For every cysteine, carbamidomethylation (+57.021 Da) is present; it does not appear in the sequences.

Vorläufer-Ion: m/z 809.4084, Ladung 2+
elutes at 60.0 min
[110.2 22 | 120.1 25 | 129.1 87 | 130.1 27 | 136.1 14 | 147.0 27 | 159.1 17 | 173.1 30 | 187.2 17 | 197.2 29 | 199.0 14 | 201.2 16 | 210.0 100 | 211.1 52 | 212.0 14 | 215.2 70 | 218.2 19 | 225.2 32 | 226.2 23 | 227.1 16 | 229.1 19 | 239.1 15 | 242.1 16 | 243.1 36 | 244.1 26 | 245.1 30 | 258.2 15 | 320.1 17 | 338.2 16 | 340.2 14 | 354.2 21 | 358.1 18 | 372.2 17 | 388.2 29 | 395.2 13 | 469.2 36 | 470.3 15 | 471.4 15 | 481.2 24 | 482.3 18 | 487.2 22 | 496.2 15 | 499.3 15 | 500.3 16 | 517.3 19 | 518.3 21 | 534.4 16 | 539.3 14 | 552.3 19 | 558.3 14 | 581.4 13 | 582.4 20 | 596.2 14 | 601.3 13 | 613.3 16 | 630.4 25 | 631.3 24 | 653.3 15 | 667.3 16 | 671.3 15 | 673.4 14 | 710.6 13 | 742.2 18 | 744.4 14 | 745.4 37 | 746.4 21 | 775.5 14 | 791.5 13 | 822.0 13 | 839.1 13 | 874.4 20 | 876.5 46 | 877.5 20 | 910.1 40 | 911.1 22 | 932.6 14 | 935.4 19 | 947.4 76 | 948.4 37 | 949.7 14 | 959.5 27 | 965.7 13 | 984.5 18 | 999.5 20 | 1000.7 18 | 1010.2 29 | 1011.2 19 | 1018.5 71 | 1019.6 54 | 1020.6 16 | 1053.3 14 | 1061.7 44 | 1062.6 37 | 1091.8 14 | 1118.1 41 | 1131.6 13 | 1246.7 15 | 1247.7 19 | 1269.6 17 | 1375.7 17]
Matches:
* ELEN(deam)LAAMDLELQK [very strong, 99%]
Modified residues: deamidation on N4 | Explained intensity: 37% | Organism: Homo sapiens | Measured neutral mass: 1616.802 Da
Explained peaks:
m/z 147.0: y(1)
m/z 388.2: y(3)
m/z 517.3: y(4)
m/z 630.4: y(5)
m/z 745.4: y(6)
m/z 876.5: y(7)
m/z 947.4: y(8)
m/z 1018.5: y(9)
m/z 1131.6: y(10)
m/z 1246.7: y(11)
m/z 1375.7: y(12)
m/z 243.1: b(2)
m/z 372.2: b(3)
m/z 487.2: b(4)
m/z 671.3: b(6)
m/z 129.1: y(1)-H2O
m/z 499.3: y(4)-H2O
m/z 613.3: y(5)-NH3
m/z 225.2: b(2)-H2O
m/z 469.2: b(4)-H2O
m/z 653.3: b(6)-H2O
m/z 215.2: a(2)
m/z 470.3: b(4)-H2O isotope
m/z 746.4: y(6) isotope
m/z 877.5: y(7) isotope
m/z 948.4: y(8) isotope
m/z 1019.6: y(9) isotope

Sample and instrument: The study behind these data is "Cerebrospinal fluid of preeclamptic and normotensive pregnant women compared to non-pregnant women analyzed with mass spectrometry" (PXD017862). Taxon: Homo sapiens. Sample conditions: material: cerebrospinal fluid; clinical group: non-pregnant. The peptides come from proteins digested with trypsin. Acquired on Orbitrap Fusion Lumos with HCD. Fragment masses are of low resolution, good to about 0.5 m/z.